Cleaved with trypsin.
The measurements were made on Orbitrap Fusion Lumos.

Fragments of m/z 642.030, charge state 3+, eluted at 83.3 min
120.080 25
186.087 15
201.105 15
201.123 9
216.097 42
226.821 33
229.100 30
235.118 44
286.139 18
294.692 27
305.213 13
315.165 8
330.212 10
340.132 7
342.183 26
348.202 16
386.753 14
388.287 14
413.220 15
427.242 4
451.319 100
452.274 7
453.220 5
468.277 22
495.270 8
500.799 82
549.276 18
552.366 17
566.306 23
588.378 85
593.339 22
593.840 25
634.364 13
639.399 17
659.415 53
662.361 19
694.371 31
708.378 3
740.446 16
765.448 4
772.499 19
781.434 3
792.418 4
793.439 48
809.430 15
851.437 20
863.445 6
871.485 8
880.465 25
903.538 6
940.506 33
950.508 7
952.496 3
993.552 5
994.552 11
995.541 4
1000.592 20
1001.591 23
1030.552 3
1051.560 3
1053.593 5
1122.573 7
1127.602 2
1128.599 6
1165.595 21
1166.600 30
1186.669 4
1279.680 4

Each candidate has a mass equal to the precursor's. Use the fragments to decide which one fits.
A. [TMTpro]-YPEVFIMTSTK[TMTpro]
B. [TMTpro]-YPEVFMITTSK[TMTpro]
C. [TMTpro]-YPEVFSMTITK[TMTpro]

Answer: A
The matched b and y ions number 10 for A, 7 for B and 6 for C.

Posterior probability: 99%
Marked peaks:
* 120.080 = imm(F)
* 305.213 = intact tag
* 427.242 = y5-H2O++
* 451.319 = y1
* 468.277 = b1
* 552.366 = y2
* 639.399 = y3
* 694.371 = b3
* 740.446 = y4
* 765.448 = a4
* 793.439 = b4
* 871.485 = y5
* 940.506 = b5
* 1053.593 = b6